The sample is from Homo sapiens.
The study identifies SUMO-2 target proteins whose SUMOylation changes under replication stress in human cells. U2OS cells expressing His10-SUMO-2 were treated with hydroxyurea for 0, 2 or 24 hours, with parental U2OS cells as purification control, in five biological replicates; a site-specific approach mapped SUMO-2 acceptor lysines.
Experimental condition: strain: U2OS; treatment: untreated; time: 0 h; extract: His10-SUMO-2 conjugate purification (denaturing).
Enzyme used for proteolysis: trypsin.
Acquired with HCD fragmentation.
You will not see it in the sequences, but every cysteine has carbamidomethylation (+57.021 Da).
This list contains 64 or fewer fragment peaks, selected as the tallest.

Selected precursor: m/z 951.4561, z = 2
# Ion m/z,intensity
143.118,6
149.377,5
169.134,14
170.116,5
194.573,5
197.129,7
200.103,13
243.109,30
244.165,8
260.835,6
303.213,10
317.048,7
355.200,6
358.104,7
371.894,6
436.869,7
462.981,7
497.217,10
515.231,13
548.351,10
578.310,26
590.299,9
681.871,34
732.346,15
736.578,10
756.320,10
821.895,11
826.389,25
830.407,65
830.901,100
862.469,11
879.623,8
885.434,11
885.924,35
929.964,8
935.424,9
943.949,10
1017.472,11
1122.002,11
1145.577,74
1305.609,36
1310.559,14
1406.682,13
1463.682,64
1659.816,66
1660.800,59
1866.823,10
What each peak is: 169.134 [PV-CO internal], 197.129 [PV internal], 243.109 [b2], 303.213 [y2], 355.200 [PVGT internal], 515.231 [PVGTC internal], 732.346 [y12²⁺], 821.895 [y14-NH3²⁺], 830.407 [y14²⁺], 830.901 [y14²⁺ M+1], 862.469 [y6], 885.434 [y15-H2O²⁺], 885.924 [y15-NH3²⁺], 1145.577 [y9], 1305.609 [y10], 1406.682 [y11], 1463.682 [y12], 1659.816 [y14]
Candidate peptides:
  (+43.01)-AQPVGTCPGEEWMIRK (90%)
Chemical formula: C81H128N24O25S2
Calculated monoisotopic mass: 1900.8924 Da
Precursor error: +2.8 ppm
Explained intensity: 62%
Neutral mass: 1900.898 Da